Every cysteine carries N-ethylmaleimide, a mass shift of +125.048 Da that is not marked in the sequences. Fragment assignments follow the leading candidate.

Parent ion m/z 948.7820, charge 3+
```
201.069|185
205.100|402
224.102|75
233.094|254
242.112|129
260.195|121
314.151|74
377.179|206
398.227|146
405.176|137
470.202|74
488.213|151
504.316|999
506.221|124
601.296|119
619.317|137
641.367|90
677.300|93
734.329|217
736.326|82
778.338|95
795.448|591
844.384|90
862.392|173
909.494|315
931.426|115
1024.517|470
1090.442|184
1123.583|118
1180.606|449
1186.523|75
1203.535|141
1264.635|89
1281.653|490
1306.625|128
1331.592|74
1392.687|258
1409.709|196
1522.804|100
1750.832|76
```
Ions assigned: 205.100 (a(2)+); 224.102 (int. PSG-H2O); 233.094 (b(2)+); 242.112 (int. PSG); 260.195 (y(2)+); 398.227 (y(7)++); 405.176 (int. PSGY); 470.202 (int. QCI); 504.316 (y(4)+); 506.221 (int. PSGYT); 795.448 (y(7)+); 909.494 (y(8)+); 1024.517 (y(9)+); 1123.583 (y(10)+); 1180.606 (y(11)+); 1264.635 (y(12)-NH3+); 1281.653 (y(12)+); 1306.625 (y(23)++); 1392.687 (y(13)-NH3+); 1409.709 (y(13)+); 1522.804 (y(14)+)
Best candidate: MTPSGYTLDQCIQTGVDNPGHPFIK
Reliability: secure, 99%
Modified residues: only the fixed ones | Molecular formula: C125H190N32O40S2 | Precursor error: -0.6 ppm | Matched intensity: 70% | Bond coverage: 11 of 24 | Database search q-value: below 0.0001 | Precursor neutral mass: 2843.324 Da

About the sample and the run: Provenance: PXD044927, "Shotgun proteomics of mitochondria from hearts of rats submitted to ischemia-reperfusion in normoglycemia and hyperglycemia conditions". Species of origin: Rattus norvegicus. Study of how hyperglycemia affects heart sensitivity to ischemia-reperfusion. Isolated rat hearts were perfused ex vivo with normoglycemic or hyperglycemic Krebs-Henseleit buffer and submitted to ischemia-reperfusion, and cardiac mitochondria were analysed by label-free shotgun proteomics. The sample: material: cardiac mitochondria; treatment: ex vivo ischemia-reperfusion; medium: hyperglycemic Krebs-Henseleit buffer. enzyme=trypsin. Instrument | Q Exactive HF.